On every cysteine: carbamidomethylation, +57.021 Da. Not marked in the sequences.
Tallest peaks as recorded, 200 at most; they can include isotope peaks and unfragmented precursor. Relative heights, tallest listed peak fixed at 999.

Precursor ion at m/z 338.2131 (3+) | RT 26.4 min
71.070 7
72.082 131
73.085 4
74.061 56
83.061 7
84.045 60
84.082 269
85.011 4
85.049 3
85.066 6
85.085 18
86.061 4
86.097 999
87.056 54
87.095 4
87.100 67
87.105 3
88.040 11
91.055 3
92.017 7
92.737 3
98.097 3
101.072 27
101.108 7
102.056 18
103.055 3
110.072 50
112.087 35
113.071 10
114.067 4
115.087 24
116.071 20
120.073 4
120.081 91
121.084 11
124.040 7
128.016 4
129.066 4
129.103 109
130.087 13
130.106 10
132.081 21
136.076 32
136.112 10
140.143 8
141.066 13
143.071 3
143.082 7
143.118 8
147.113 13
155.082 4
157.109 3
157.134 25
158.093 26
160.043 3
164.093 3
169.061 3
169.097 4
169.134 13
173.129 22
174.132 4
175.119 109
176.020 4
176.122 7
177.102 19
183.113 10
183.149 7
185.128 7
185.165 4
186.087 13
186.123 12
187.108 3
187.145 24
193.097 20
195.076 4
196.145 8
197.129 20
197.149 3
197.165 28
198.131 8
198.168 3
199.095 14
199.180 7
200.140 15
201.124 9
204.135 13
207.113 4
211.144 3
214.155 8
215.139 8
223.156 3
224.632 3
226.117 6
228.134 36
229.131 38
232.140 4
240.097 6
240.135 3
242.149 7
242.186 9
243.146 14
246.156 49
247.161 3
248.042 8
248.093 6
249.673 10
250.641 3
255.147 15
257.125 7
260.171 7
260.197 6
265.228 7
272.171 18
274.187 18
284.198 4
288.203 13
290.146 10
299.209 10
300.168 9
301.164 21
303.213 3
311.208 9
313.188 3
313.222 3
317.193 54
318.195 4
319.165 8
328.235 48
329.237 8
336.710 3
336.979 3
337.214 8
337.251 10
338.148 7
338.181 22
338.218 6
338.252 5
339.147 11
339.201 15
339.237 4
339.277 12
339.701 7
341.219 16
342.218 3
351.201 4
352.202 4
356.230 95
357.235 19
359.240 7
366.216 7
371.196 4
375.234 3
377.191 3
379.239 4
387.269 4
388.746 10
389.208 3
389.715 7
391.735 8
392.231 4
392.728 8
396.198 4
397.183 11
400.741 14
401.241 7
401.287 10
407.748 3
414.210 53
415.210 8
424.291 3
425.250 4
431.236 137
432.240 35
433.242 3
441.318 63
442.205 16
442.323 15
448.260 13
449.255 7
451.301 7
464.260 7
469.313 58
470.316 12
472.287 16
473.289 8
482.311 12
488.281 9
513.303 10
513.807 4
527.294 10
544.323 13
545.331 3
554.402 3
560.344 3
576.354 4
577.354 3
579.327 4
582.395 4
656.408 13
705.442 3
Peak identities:
  84.082 imm. K-NH3
  86.097 imm. L/I
  87.056 imm. N
  87.100 imm. L/I 13C
  101.108 a1
  112.087 imm. R-NH3
  113.071 b3-H2O++
  115.087 int(AA-CO)
  143.082 int(AA)
  157.109 y1-H2O
  158.093 y1-NH3
  169.097 b2-NH3
  175.119 y1
  176.122 y1 13C
  186.087 int(NA)
  186.123 b2
  200.140 int(IN-CO)
  226.117 b3-NH3
  228.134 int(IN)
  229.131 y2-NH3
  243.146 b3
  246.156 y2
  247.161 y2 13C
  257.125 int(NAA)
  284.198 int(GIL)
  300.168 y3-NH3
  317.193 y3
  318.195 y3 13C
  328.235 a4
  329.237 a4 13C
  341.219 int(LIN)
  342.218 int(LIN) 13C
  356.230 b4
  357.235 b4 13C
  375.234 b8-H2O++
  414.210 y4-NH3
  415.210 y4-NH3 13C
  431.236 y4
  432.240 y4 13C
  433.242 y4 13C2
  441.318 a5
  442.323 a5 13C
  451.301 b5-H2O
  469.313 b5
  470.316 b5 13C
  527.294 y5-NH3
  544.323 y5
  545.331 y5 13C
  554.402 a6
  582.395 b6
Proposed peptide: KGGILINAAR 0.99
PTMs: none | Elemental formula: C44H81N15O12 | Precursor mass error: -1.4 ppm | Backbone bonds with an ion: 8 of 9 | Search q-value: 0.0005

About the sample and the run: Cleavage enzyme: trypsin. Fragmentation was carried out by HCD, with Q Exactive HF as the instrument.